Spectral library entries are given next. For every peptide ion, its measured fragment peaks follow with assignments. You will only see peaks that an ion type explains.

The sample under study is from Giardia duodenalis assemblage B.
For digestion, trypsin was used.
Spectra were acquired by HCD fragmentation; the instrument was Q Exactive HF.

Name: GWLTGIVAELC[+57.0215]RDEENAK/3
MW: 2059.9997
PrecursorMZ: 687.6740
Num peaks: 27
143.118 96 internal-GI-28
147.113 124 y1
159.091 109 immonium W
171.113 110 internal-GI
185.165 72 internal-IV-28
187.144 83 internal-LT-28
213.159 85 internal-IV
215.139 155 internal-LT
216.114 464 a2
218.150 97 y2
243.134 68 internal-EL
244.108 999 b2
254.150 70 internal-LTG-18
272.160 167 internal-LTG
332.193 70 y3
357.192 68 b3
632.291 80 y10^2
667.797 128 y11^2
717.336 285 y12^2
773.879 102 y13^2
802.390 391 y14^2
852.916 612 y15^2
900.445 67 y16-18^2
909.457 346 y16^2
1134.510 74 y9
1263.553 67 y10
1334.589 146 y11
Confidence in the match: 99%

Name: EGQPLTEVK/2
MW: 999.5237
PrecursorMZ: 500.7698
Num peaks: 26
70.066 241 immonium P
72.081 108 immonium V
84.045 379 immonium E-18
84.081 198 immonium K-17
86.097 623 immonium L/I
101.071 812 immonium Q
102.055 110 a1
129.102 371 y1-18
130.086 152 y1-17
147.113 266 y1
159.077 97 a2
169.061 325 b2-18
183.149 152 internal-PL-28
186.087 499 internal-GQ
187.071 173 b2
211.144 97 internal-PL
246.181 225 y2
297.119 547 b3-18
315.129 129 b3
343.705 115 y6^2
357.213 118 y3-18
441.234 281 internal-PLTE
476.271 350 y4
540.301 112 internal-PLTEV
589.357 116 y5
686.408 999 y6
Confidence in the match: 99%